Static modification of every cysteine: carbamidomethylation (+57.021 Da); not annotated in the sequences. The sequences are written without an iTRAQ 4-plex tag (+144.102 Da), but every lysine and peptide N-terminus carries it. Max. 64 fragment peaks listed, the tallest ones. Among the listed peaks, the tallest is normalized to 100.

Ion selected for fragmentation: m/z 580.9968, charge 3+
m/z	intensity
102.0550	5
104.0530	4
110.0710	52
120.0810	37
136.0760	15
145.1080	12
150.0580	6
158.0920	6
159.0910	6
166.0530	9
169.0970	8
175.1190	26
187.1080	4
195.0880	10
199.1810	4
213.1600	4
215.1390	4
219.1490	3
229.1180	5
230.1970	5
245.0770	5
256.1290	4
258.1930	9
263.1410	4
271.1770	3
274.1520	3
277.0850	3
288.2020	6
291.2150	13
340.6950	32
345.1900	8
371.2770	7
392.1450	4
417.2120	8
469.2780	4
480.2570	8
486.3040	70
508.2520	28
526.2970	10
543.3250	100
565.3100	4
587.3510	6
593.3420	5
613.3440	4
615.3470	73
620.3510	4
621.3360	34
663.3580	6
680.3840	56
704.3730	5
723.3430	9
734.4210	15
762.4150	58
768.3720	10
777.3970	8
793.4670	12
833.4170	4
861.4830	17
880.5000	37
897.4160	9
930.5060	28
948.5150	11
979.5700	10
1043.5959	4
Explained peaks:
* 102.06 = immonium E
* 110.07 = immonium H
* 120.08 = immonium F
* 145.11 = tag ion
* 158.09 = y1-NH3
* 169.10 = internal VS-H2O
* 175.12 = y1
* 187.11 = internal VS
* 195.09 = internal HG
* 215.14 = internal TL
* 229.12 = internal LD
* 230.20 = a1
* 245.08 = internal DE
* 256.13 = internal GPT
* 258.19 = b1
* 271.18 = y2-NH3
* 288.20 = y2
* 340.70 = y6 2+
* 371.28 = b2
* 392.15 = internal DEF
* 469.28 = y4-NH3
* 486.30 = b3
* 526.30 = y5-NH3
* 543.33 = y5
* 587.35 = a4
* 615.35 = b4
* 663.36 = y6-NH3
* 680.38 = y6
* 734.42 = a5
* 762.42 = b5
* 793.47 = y7
* 861.48 = b6
* 880.50 = y8
* 930.51 = b7-H2O
* 948.52 = b7
* 979.57 = y9
* 1043.60 = b8-H2O
Peptide: LLDEFVSLHGPTLR (confidence 99%)
Elemental formula: C77[13C]3H129N20[15N]O22; Calculated monoisotopic mass: 1739.9692 Da; Mass error: -0.4 ppm; Intensity explained: 77%; From protein: Tubulin--tyrosine ligase-like protein 12 (Ttll12, Q3UDE2); Species: Mus musculus; Order taken from the database: G10-T12

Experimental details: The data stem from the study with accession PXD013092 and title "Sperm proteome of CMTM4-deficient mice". Sample origin: Mus musculus. Sample conditions: material: sperm; itraq mix: Cmtm4 knockout and wild type. Digestion: trypsin. Data acquired on Q Exactive.